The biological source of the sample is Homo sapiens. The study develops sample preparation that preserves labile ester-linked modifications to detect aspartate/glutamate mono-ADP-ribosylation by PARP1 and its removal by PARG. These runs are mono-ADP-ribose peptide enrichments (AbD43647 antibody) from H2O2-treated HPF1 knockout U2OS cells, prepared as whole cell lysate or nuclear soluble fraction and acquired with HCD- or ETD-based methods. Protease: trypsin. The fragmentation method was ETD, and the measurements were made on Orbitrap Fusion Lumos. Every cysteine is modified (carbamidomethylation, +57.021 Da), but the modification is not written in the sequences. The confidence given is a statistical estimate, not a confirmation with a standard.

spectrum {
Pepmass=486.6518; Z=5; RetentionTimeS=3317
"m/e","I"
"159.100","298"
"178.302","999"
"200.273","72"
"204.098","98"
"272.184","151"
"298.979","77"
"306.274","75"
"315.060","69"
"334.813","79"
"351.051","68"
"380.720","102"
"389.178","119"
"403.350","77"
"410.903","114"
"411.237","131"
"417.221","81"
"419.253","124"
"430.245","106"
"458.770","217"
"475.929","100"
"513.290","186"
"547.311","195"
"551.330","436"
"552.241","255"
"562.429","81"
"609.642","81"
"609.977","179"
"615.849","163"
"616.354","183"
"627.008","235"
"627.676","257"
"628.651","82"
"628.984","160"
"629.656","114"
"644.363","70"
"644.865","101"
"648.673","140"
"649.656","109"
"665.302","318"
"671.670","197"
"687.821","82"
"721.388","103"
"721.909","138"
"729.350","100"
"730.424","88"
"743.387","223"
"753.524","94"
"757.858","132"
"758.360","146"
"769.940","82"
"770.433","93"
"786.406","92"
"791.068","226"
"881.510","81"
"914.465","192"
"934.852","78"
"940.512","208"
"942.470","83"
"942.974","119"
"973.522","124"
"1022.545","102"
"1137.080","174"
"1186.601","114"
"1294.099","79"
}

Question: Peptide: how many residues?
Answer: The peptide has 21 residues.

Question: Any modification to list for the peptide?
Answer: Modifications to report: none.

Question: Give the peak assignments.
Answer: 159.10: z1; 204.10: c2; 272.18: z2; 380.72: z6++; 389.18: c4; 410.90: z10+++; 411.24: z10+++ M+1; 419.25: z3; 458.77: z7++; 513.29: z13+++; 547.31: z4; 551.33: z9++; 552.24: c5; 609.64: c16+++; 615.85: z10++; 616.35: z10++ M+1; 627.01: z16+++; 628.65: c17+++; 628.98: c17+++ M+1; 644.36: z11++; 644.87: z11++ M+1; 665.30: c12++; 729.35: c13++; 757.86: c14++; 758.36: c14++ M+1; 942.47: c17++; 942.97: c17++ M+1

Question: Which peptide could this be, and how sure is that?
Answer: GEQGYGFHLHGEKGRRGQFIR
Match confidence: 0.99

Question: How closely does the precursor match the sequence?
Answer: Calculated m/z 486.6525 implies an error of -1.4 ppm.

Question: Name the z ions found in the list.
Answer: z1, z2, z3, z4, z6, z7, z9, z10, z11, z13 and z16.